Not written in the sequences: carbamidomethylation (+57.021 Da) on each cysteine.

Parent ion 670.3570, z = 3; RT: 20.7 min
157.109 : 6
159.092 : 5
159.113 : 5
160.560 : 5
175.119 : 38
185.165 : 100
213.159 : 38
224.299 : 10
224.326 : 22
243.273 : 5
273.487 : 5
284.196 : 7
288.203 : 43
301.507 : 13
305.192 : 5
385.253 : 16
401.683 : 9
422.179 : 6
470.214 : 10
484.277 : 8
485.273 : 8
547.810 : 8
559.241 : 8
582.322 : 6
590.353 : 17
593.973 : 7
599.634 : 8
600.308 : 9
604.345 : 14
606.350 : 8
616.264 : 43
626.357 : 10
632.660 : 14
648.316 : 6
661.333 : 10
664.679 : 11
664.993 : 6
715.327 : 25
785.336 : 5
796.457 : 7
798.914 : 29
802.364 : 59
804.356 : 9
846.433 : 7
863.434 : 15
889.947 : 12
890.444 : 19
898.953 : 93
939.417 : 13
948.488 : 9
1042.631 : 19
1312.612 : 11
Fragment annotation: 157.109 y1-H2O, 175.119 y1, 185.165 a2, 213.159 b2, 284.196 b3, 401.683 y7^2, 422.179 y3, 470.214 y8^2, 559.241 y4, 599.634 y15^3, 604.345 b10^2, 616.264 y5, 632.660 y16^3, 664.679 precursor-NH3^3, 715.327 y6, 785.336 y7-NH3, 798.914 y13^2, 802.364 y7, 863.434 y14^2, 889.947 y15-H2O^2, 890.444 y15-NH3^2, 898.953 y15^2, 939.417 y8, 948.488 y16^2, 1312.612 y11
Hits:
1. IVAEKRPYLHSVGHCSR (prob. 0.99)
Mods: only the fixed ones | Formula: C87H141N29O24S | Calculated monoisotopic mass: 2008.0425 Da | Precursor error: +3.3 ppm | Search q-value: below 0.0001 | Observed mass: 2008.049 Da | Order not shown by the fragments: K5-R6, P7-L9, C15-S16

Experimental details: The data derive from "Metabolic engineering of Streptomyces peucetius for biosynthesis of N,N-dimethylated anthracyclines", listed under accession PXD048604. Organism of origin: Streptomyces peucetius subsp. caesius. Digestion protease: trypsin. For these measurements the instrument was Q Exactive HF and fragmentation was done by HCD.